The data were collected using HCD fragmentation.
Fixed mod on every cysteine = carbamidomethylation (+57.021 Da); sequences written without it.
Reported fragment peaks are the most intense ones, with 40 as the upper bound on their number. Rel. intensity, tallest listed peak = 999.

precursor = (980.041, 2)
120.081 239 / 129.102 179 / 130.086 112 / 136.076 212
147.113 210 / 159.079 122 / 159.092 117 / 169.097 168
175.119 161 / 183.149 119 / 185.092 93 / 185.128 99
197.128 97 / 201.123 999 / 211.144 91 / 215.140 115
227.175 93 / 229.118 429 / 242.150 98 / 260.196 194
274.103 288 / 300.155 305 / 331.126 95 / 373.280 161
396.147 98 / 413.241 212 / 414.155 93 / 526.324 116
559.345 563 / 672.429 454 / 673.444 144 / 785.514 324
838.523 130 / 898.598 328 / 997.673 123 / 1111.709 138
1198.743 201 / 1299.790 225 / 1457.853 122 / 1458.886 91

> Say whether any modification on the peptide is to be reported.
No, nothing to report.

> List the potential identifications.
DITGDGTTSNVLIIGELLK - confident

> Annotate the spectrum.
ion	m/z
y1	147.113
y2	260.196
y3	373.280
y5	559.345
y6	672.429
y7	785.514
y8	898.598
y9	997.673
y10	1111.709
y11	1198.743
y12	1299.790
y14	1457.853
b2	229.118
y1-H2O	129.102
y1-NH3	130.086
a2	201.123
internal IT-H2O	197.128
internal IT	215.140
internal LI	227.175
internal TGD	274.103
internal IGE	300.155
internal TGDG	331.126
internal IIGE	413.241

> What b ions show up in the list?
b2.

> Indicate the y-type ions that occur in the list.
y1, y2, y3, y5, y6, y7, y8, y9, y10, y11, y12 and y14.

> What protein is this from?
T-complex protein 1 subunit zeta (CCT6A, P40227), residues 86 to 104.

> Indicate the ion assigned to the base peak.
mz=201.123; ion=a2; description=the first 2 residues (DI), charge 1+, minus CO